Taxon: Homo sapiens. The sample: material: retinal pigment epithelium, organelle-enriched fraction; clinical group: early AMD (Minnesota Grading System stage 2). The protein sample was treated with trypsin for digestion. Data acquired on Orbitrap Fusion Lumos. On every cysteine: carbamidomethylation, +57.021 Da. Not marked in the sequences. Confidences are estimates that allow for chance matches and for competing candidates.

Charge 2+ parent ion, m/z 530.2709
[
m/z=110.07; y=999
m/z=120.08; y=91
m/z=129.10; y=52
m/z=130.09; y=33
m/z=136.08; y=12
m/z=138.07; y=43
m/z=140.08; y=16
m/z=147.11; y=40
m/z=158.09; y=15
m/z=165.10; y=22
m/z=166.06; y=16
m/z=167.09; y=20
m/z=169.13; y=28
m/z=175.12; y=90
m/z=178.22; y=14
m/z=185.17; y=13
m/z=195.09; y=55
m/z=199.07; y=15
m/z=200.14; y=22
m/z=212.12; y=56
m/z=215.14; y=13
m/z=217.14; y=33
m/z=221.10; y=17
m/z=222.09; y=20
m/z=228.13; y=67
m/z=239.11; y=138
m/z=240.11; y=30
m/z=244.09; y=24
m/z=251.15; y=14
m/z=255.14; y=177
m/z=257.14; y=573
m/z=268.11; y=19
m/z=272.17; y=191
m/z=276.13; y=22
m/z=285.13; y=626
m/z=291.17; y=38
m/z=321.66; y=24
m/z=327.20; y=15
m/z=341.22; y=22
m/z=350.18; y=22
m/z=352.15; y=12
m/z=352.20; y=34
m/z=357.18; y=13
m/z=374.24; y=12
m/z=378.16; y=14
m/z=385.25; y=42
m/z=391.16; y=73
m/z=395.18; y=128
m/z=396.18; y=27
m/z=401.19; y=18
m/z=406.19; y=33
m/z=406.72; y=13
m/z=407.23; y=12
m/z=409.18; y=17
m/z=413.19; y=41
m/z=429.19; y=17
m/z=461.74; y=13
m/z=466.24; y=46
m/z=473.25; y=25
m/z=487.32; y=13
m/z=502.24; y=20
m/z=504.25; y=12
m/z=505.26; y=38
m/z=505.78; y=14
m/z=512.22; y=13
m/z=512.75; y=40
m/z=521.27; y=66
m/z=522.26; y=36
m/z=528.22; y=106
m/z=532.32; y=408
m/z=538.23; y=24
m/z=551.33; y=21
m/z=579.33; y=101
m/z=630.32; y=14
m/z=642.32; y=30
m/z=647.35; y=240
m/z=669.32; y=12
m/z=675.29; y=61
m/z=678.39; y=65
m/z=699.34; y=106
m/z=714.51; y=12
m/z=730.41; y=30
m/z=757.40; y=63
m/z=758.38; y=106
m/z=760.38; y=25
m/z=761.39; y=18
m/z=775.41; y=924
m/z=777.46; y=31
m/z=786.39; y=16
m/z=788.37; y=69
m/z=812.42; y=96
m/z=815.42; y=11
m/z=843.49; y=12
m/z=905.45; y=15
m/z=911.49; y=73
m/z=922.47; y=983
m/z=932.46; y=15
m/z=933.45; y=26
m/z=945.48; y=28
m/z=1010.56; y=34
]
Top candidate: HFQDFIPR, 99%
Modified residues: none
Monoisotopic mass: 1058.5298 Da
Matched intensity: 74%
Bonds covered: 7 of 7
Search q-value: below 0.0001
Observed mass: 1058.527 Da
Explained peaks: 175.12 [y1] | 272.17 [y2] | 385.25 [y3] | 532.32 [y4] | 647.35 [y5] | 775.41 [y6] | 922.47 [y7] | 461.74 [y7^2] | 285.13 [b2] | 413.19 [b3] | 528.22 [b4] | 675.29 [b5] | 788.37 [b6] | 158.09 [y1-17] | 255.14 [y2-17] | 630.32 [y5-17] | 757.40 [y6-18] | 758.38 [y6-17] | 905.45 [y7-17] | 395.18 [b3-18] | 257.14 [a2] | 760.38 [a6] | 521.27 [precursor-18^2] | 244.09 [internal-QD] | 276.13 [internal-FQ] | 391.16 [internal-FQD] | 538.23 [internal-FQDF] | 110.07 [immonium H] | 120.08 [immonium F]